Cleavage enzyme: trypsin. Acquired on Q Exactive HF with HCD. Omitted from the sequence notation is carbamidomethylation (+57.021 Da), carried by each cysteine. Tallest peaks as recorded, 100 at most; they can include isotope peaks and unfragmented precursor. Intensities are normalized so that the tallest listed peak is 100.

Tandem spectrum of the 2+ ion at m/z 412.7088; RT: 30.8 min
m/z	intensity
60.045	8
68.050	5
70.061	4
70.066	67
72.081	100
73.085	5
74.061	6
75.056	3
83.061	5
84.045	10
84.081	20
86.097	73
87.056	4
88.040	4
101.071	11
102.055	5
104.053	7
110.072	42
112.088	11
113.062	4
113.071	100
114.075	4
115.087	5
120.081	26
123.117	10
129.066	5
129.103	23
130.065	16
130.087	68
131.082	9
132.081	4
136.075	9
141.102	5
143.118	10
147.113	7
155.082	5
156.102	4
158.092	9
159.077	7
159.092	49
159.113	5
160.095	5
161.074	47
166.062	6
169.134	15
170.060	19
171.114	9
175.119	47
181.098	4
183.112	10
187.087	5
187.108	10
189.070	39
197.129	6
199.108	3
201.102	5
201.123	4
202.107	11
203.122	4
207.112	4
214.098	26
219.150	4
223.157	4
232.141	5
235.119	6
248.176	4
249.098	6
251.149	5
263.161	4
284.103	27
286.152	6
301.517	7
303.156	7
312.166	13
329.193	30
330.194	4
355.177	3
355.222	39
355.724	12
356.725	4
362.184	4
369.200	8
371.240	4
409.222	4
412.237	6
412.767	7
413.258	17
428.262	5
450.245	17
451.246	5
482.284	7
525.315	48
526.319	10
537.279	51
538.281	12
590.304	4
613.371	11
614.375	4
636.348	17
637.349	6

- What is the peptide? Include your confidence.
  GMVSFQR
Chance of being right: 90%

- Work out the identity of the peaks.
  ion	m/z
Imm-V	72.081
y4	537.279
a2	161.074
y1	175.119
b2	189.070
Imm-F	120.081
y5	636.348
y3	450.245
y4 iso1	538.281
Imm-Q	101.071
Imm-R-NH3	112.088
Imm-Q-NH3	84.045
y1-NH3	158.092
Imm-S	60.045
Imm-M	104.053
y2-NH3	286.152
y5 iso1	637.349
y3 iso1	451.246
Imm-V iso1	73.085

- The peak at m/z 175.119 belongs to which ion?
  m/z 175.119 is identified as y1, representing the last residue (R), charge 1+.

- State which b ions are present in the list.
  b2.

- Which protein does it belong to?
  SRPBCC family protein (OGH68_31105, A0ABY6IEP4), residues 84 to 90.

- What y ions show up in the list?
  y1, y3, y4 and y5.